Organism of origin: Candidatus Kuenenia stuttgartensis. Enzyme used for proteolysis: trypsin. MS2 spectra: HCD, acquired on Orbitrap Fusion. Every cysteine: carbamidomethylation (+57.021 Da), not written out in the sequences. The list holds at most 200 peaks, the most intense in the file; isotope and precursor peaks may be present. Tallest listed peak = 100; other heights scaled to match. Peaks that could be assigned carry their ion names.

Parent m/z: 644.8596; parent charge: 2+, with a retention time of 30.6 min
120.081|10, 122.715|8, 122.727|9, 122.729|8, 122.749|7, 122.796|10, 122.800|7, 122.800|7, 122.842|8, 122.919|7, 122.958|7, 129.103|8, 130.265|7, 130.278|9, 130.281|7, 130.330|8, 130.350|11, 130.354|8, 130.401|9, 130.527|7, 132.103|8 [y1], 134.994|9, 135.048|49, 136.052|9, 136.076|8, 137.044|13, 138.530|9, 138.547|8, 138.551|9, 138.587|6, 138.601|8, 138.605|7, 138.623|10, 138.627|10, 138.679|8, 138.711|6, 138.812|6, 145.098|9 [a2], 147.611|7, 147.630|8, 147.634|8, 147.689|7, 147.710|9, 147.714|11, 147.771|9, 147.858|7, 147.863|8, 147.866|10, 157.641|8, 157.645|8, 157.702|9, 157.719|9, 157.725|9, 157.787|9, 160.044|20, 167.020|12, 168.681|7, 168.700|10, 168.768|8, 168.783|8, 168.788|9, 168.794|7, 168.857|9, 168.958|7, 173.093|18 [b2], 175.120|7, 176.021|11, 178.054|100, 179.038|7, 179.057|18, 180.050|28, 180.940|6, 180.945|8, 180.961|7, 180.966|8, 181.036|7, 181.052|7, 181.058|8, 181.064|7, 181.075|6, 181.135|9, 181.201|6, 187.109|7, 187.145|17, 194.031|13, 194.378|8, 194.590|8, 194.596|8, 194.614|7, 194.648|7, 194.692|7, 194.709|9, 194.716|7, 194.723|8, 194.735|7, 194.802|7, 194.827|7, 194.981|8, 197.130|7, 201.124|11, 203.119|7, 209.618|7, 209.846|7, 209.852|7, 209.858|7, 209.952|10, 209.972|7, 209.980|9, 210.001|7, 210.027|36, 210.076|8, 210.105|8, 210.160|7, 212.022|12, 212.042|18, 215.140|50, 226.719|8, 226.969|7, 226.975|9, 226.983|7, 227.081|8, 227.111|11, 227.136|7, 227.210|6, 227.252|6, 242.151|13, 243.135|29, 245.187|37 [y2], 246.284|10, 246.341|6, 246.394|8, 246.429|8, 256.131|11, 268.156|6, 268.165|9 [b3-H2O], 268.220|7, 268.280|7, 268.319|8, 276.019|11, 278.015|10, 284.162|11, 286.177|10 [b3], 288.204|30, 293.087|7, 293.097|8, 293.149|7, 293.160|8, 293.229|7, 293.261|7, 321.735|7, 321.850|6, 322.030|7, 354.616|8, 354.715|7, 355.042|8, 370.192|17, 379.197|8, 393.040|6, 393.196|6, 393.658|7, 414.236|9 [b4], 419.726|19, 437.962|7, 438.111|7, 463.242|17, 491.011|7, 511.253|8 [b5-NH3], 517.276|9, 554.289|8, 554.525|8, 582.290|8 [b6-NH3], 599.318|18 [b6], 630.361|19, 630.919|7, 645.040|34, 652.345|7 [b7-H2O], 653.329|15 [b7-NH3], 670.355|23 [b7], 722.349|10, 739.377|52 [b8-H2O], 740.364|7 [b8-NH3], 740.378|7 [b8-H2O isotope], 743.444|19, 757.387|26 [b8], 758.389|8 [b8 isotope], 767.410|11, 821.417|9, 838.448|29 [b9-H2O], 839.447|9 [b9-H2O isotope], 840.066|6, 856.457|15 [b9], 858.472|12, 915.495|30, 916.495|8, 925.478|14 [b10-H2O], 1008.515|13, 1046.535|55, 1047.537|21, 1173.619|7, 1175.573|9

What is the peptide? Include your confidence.
TALQNAASVSTLL
Certainty: confident

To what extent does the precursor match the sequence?
The mass error is +0.9 ppm, as the calculated m/z is 644.8590.

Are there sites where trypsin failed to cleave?
The peptide contains none.

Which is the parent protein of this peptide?
Chaperonin GroEL (groEL, Q1PXW0, Kuenenia stuttgartiensis), residues 543 to 555; it is shared, with other genes numbering 1.